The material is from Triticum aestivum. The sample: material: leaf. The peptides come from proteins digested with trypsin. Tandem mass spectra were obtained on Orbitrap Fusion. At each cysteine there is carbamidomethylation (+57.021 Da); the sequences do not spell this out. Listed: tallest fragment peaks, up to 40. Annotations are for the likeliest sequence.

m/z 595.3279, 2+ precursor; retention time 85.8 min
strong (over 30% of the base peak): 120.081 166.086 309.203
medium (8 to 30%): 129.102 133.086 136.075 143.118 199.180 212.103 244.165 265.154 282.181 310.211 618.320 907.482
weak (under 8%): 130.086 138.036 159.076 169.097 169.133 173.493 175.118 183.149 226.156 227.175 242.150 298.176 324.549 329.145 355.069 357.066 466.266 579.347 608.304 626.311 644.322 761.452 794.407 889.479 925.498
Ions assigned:
120.08,imm F
166.09,y1
265.15,y2
282.18,int. PAI
298.18,int. PLS
329.15,b4-18
466.27,int. PLSPA
579.35,int. PLSPAI
626.31,b7-18
644.32,b7
794.41,b9-18
907.48,b10-18
925.50,b10
Peptide call: SGTTPLSPAIVF, more likely than not